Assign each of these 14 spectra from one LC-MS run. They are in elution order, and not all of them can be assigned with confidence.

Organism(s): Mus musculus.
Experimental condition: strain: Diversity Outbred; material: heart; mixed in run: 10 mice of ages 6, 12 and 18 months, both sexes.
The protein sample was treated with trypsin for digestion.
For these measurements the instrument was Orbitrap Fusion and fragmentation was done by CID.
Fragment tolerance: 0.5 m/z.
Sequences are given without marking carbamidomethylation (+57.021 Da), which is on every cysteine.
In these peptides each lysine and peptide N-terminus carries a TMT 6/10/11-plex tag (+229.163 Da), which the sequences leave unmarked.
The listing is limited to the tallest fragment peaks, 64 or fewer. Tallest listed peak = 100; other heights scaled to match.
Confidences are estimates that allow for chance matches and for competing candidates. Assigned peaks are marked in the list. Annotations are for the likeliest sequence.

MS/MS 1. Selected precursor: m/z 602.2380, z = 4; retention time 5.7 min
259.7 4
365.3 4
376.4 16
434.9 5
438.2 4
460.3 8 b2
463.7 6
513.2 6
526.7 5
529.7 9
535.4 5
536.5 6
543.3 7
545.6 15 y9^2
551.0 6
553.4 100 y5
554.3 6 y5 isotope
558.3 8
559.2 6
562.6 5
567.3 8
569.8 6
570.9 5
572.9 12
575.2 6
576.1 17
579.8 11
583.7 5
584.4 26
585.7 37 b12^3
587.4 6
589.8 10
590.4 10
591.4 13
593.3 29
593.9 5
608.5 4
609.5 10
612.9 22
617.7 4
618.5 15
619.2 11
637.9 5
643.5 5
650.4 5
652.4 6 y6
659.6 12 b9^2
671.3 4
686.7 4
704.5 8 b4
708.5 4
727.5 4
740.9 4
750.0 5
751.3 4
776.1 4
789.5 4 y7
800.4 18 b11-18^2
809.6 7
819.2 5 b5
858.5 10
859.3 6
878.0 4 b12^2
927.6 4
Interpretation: DDEDDSEEDYHHVPSHGR plus a calcium ion in place of two protons (+37.947 Da), site not determined
Est. probability: 90%

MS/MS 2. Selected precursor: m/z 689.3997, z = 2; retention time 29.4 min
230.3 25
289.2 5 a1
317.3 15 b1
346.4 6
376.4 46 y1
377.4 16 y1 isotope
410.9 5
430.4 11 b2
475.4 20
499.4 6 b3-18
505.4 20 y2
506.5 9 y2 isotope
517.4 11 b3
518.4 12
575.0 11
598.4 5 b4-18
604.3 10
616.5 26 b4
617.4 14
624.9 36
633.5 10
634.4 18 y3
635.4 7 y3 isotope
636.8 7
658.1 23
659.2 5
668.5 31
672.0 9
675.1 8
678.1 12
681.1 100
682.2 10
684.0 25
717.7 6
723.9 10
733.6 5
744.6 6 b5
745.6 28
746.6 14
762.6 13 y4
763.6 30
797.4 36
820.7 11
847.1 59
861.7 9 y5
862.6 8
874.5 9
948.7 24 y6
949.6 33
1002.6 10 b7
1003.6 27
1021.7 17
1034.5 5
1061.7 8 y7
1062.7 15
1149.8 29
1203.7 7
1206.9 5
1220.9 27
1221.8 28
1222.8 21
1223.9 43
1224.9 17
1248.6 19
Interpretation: SISVQQ(deam)EK
Est. probability: 60%
Other candidates: SISVQ(deam)QEK (35%)

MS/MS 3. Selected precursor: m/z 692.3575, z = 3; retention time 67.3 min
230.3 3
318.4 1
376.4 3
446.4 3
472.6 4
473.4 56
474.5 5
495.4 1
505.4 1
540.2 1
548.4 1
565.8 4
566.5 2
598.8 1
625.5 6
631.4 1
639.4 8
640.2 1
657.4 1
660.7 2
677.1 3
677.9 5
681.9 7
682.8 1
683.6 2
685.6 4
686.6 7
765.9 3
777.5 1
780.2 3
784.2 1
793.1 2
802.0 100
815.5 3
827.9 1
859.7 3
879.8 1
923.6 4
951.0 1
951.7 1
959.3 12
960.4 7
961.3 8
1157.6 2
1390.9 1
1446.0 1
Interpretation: no reliable match

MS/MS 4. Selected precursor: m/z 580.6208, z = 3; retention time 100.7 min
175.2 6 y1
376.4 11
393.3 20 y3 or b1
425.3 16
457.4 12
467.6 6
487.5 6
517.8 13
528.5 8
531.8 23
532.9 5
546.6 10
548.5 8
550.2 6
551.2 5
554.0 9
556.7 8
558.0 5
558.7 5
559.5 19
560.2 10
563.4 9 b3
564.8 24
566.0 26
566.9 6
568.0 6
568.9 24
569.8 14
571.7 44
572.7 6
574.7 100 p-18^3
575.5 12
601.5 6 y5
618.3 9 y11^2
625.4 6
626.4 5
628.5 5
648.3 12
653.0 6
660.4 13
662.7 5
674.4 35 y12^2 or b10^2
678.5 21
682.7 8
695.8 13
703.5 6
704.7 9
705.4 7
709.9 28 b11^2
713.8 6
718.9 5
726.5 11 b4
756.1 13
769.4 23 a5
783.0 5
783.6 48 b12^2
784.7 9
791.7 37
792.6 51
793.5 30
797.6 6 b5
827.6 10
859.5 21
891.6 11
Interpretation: YLGYANEVGEAFR plus a sodium ion in place of a proton (+21.982 Da), site not determined
Est. probability: 90%

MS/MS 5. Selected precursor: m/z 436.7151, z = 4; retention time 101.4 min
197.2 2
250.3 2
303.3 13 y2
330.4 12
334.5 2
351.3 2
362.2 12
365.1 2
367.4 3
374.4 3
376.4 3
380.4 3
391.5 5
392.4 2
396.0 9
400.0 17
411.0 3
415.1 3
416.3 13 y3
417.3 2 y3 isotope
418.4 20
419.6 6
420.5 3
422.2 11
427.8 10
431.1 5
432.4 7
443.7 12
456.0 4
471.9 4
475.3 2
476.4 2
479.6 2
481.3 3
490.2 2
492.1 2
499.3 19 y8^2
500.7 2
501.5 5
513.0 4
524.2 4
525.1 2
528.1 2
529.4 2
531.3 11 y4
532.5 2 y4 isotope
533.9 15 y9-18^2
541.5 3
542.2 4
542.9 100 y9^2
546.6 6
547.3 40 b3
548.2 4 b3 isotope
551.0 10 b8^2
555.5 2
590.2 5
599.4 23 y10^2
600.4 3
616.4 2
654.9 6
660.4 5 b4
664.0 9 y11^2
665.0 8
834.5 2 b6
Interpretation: GMELSSEVLDIQR with a calcium ion in place of two protons (+37.947 Da) (unlocalised)
Est. probability: 90%

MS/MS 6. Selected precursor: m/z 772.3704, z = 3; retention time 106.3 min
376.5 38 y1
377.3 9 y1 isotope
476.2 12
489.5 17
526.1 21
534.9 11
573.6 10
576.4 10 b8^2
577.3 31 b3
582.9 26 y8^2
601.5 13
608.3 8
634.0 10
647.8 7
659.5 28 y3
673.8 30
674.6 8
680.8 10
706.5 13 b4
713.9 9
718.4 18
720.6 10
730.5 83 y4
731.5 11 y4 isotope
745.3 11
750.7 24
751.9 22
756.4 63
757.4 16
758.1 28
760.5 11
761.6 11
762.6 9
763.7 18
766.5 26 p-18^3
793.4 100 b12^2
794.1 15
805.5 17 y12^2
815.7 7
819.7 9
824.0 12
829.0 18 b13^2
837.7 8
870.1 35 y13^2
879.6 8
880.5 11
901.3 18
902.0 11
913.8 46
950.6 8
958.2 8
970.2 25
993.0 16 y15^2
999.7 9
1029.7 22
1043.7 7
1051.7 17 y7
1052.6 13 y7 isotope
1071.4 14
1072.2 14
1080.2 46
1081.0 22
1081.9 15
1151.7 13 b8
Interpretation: TMDEMGQEIPSDAPWK + a sodium ion in place of a proton (+21.982 Da) (site open)
Est. probability: 90%

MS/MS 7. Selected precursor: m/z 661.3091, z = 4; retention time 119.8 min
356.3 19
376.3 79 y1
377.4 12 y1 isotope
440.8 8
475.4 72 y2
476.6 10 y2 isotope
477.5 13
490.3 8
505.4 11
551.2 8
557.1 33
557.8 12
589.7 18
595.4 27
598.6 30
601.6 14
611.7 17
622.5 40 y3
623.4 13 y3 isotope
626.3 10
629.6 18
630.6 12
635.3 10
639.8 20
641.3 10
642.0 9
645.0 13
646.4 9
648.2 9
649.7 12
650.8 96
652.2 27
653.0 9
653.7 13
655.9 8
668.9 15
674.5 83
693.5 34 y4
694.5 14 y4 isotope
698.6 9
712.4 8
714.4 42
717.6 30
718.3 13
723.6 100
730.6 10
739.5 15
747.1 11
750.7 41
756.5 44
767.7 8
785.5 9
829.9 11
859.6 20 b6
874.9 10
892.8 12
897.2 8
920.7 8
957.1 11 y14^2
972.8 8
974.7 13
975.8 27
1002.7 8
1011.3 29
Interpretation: LMAGQEDSNGCINYEAFVK + a calcium ion in place of two protons (+37.947 Da) (site open)
Est. probability: 40%

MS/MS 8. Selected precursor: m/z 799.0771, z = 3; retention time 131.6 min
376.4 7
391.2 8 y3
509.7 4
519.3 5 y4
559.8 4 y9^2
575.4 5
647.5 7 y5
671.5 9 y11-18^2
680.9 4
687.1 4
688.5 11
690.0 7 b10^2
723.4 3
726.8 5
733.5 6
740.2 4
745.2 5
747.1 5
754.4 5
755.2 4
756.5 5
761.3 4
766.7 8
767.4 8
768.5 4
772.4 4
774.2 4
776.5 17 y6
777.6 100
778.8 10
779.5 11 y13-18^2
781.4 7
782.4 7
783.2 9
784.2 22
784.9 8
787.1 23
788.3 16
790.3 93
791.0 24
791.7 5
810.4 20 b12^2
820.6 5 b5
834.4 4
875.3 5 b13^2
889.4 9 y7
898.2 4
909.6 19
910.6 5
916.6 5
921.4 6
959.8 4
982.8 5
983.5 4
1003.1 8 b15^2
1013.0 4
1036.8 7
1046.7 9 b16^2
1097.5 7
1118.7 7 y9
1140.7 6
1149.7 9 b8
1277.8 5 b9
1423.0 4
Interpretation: FQTTLTDIQTQIEQQSER
Est. probability: 99%
Elemental formula: C99[13C]4H168N27[15N]O37; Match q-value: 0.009; Stretches of unproven order: F1-L5, T6-I8, E17-R18

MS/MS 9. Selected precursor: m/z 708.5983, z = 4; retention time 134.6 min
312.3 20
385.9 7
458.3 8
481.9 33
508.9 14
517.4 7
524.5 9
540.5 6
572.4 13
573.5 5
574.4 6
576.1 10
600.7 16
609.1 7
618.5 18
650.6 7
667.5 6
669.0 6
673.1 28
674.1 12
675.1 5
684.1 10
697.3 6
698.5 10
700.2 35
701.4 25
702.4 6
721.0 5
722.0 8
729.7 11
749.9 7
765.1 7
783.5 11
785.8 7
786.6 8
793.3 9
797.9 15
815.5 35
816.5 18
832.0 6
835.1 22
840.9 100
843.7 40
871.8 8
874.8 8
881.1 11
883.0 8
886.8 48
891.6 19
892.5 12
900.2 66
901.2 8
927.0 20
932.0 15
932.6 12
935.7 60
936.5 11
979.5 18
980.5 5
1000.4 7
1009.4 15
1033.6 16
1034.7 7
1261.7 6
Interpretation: unassigned

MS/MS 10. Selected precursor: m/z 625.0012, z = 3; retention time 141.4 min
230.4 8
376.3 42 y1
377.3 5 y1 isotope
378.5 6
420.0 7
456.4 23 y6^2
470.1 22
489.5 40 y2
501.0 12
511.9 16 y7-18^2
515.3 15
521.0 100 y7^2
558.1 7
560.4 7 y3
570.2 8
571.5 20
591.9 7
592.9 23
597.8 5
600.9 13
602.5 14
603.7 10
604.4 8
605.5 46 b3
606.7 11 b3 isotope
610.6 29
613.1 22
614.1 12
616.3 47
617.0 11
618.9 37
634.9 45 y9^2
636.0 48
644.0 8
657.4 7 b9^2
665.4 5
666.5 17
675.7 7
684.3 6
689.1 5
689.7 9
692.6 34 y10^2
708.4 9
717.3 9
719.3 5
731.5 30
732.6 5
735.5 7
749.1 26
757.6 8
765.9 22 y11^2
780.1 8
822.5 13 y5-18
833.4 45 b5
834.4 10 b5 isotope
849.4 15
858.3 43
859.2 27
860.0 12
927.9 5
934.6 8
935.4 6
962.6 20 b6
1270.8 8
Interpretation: IFDIDEAEEAIK with a sodium ion in place of a proton (+21.982 Da) (unlocalised)
Est. probability: 90%

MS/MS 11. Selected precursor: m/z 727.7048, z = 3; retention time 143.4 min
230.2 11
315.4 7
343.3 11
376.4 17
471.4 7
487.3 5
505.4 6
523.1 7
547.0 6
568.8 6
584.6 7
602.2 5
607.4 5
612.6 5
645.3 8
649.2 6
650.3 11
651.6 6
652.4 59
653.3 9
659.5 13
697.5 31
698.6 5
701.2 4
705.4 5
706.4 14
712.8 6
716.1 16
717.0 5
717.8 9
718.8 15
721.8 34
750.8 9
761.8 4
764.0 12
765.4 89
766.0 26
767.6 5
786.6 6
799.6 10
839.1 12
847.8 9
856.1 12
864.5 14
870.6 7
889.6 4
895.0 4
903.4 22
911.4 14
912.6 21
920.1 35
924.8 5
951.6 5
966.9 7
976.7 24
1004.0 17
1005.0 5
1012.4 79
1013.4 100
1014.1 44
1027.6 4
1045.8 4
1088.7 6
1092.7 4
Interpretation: none found

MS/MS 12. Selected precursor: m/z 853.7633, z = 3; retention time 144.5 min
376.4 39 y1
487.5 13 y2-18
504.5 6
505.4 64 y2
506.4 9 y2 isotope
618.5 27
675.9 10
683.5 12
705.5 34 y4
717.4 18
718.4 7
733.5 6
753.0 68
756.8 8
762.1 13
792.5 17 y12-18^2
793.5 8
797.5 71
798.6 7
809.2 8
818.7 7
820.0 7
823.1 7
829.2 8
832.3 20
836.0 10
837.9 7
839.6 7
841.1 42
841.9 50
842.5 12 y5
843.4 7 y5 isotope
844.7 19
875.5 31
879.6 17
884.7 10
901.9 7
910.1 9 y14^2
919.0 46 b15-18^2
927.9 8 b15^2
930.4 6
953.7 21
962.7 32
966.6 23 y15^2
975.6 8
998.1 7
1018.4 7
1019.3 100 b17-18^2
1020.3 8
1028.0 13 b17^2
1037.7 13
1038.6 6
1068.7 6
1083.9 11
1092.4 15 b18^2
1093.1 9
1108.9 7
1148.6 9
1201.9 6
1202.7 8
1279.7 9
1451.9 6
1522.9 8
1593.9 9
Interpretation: TLLALGCHVGIADEHAEEK, carrying a calcium ion in place of two protons (+37.947 Da) at an undetermined site
Est. probability: 90%

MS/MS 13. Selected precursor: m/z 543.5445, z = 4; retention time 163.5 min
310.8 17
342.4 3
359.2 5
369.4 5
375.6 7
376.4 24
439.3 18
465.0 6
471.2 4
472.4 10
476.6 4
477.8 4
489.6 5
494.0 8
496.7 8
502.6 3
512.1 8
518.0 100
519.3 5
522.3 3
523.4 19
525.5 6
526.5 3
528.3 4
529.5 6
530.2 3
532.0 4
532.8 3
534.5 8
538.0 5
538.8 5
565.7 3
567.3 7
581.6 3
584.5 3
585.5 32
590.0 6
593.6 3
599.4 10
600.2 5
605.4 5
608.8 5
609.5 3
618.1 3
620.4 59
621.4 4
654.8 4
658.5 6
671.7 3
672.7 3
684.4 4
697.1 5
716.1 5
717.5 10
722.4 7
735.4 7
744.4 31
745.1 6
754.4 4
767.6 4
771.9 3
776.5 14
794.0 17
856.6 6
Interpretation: no confident match

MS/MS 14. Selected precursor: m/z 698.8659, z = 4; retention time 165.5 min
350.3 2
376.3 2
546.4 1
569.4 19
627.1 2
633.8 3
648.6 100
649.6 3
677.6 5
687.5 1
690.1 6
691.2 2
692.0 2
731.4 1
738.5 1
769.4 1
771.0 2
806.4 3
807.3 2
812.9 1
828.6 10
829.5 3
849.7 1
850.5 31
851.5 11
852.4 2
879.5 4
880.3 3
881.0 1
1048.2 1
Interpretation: no peptide assigned